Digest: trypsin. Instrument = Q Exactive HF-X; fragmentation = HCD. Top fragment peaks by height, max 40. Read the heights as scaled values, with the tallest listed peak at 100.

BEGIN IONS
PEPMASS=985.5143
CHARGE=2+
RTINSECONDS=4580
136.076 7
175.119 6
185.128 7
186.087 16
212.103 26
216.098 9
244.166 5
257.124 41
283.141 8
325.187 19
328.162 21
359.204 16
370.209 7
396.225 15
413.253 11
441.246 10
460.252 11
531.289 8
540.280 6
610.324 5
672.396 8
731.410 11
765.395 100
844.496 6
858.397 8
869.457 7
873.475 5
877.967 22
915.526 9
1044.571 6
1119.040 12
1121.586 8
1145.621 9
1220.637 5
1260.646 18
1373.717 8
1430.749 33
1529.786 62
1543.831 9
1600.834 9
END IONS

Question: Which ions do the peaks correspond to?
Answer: 175.119 (y1 +R) | 359.204 (y3 +PS) | 460.252 (y4 +T) | 531.289 (y5 +A) | 731.410 (y7 +SL) | 844.496 (y8 +L) | 915.526 (y9 +A) | 1044.571 (y10 +E) | 1145.621 (y11 +T) | 1260.646 (y12 +D) | 1373.717 (y13 +L) | 1430.749 (y14 +G) | 1543.831 (y15 +L) | 877.967 (y17^2 +PN) | 216.098 (b2 +TN) | 540.280 (b5 +PNL) | 869.457 (y17-17^2) | 325.187 (PNL internal) | 610.324 (PNLGLD internal)

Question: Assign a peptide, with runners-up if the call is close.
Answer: TNPNLGLDTEALSLATPSR (firm, 99%)